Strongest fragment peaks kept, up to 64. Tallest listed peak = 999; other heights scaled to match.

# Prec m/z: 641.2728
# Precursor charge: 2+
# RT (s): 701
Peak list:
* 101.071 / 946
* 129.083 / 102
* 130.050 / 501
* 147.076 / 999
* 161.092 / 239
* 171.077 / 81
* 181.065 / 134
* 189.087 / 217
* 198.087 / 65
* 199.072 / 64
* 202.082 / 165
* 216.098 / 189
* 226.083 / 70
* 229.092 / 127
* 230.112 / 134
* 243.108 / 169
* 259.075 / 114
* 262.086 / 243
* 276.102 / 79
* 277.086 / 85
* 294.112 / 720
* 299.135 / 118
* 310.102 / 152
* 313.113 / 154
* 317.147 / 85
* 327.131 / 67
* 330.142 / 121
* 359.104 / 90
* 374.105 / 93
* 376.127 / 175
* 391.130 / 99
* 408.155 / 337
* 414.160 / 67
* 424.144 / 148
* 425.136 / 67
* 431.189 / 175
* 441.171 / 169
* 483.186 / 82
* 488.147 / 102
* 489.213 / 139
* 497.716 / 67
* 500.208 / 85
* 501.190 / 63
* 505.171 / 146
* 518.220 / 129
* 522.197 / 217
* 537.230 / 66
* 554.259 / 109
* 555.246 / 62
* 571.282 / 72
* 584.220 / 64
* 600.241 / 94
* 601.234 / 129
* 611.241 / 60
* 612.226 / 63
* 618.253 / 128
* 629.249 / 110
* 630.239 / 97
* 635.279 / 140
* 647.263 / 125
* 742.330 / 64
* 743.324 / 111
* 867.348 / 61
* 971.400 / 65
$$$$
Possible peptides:
  TSQNSELNNM(ox)Q | confident, 99%
Mods: oxidation on M10 | Formula: C48H80N16O23S | Monoisotopic mass: 1280.5303 Da | Precursor mass error: +0.6 ppm | Backbone bonds with an ion: 9 of 10 | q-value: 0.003 | Source protein: Keratin, type II cytoskeletal 2 epidermal (KRT2, P35908) | Position in protein: 248-258 | Neutral mass: 1280.531 Da | Specificity: one end was not made by the enzyme | Order not shown by the fragments: T1-S2
Fragment ions: 147.076 = y1; 294.112 = y2; 408.155 = y3; 522.197 = y4; 635.279 = y5; 189.087 = b2; 317.147 = b3; 431.189 = b4; 518.220 = b5; 647.263 = b6; 130.050 = y1-NH3; 230.112 = y2-CH4SO; 276.102 = y2-H2O; 277.086 = y2-NH3; 391.130 = y3-NH3; 505.171 = y4-NH3; 571.282 = y5-CH4SO; 618.253 = y5-NH3; 171.077 = b2-H2O; 299.135 = b3-H2O; 414.160 = b4-NH3; 500.208 = b5-H2O; 501.190 = b5-NH3; 629.249 = b6-H2O; 630.239 = b6-NH3; 742.330 = b7-H2O; 743.324 = b7-NH3; 971.400 = b9-NH3; 161.092 = a2; 198.087 = internal-SQ-H2O; 202.082 = internal-NS; 216.098 = internal-SQ; 229.092 = internal-NN; 243.108 = internal-QN; 262.086 = internal-NM(ox); 330.142 = internal-SQN; 376.127 = internal-NNM(ox); 489.213 = internal-LNNM(ox); 101.071 = Q immonium

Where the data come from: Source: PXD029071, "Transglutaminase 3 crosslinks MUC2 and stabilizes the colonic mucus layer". The specimen is from Mus musculus. Recorded for this sample: material: colonic mucus, MUC2 gel band; genotype: Tgm3 knockout. Enzyme: trypsin. The peptides were measured on Q Exactive HF.